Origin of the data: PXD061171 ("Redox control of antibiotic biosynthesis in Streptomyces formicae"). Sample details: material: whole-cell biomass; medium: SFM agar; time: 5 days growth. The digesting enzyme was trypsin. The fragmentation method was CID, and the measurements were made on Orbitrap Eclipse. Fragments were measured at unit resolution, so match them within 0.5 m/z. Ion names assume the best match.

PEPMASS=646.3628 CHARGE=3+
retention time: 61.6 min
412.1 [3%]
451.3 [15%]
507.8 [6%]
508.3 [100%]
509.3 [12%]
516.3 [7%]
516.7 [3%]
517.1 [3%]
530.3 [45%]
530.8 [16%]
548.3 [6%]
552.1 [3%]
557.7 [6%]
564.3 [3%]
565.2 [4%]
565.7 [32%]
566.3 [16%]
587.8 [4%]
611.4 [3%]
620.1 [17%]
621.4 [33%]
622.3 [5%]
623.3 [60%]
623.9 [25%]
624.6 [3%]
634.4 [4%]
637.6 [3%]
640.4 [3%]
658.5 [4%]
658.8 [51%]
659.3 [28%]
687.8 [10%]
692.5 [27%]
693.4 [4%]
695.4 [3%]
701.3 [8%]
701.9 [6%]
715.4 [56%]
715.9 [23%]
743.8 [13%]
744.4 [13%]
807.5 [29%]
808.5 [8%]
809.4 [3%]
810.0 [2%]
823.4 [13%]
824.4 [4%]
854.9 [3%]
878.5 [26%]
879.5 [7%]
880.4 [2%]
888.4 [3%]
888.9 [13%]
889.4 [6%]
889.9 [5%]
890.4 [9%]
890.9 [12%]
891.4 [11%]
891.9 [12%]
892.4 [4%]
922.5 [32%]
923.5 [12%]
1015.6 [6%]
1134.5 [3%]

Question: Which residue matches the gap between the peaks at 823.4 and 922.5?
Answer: The gap equals 99.1 and corresponds to valine (V), which has a residue mass of 99.1.

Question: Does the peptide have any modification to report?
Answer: Yes. Modification list: a TMTpro tag on the N-terminus and a TMTpro tag on K12.

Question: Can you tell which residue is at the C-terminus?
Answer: It is lysine (K).

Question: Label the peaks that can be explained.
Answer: 451.3 = y1 +K(+304.21), 508.3 = y2 +G, 621.4 = y3 +L, 692.5 = y4 +A, 807.5 = y5 +D, 878.5 = y6 +A, 1015.6 = y7 +H, 548.3 = b2 +(+304.21)-EN, 823.4 = b4 +FQ, 922.5 = b5 +V, 565.7 = b7^2 +HA, 623.3 = b8^2 +D, 658.8 = b9^2 +A, 715.4 = b10^2 +L, 744.4 = b11^2 +G, 530.3 = b6^2 or b2-18, 509.3 = y2 isotope, 622.3 = y3 isotope, 693.4 = y4 isotope, 808.5 = y5 isotope, 824.4 = b4 isotope, 879.5 = y6 isotope, 923.5 = b5 isotope

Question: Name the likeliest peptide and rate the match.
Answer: (+304.21)-ENFQVHADALGK(+304.21)
Confidence: 99%
Runners-up: none found

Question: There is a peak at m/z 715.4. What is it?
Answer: m/z 715.4 corresponds to b10^2, i.e. the first 10 residues (ENFQVHADAL), charge 2+.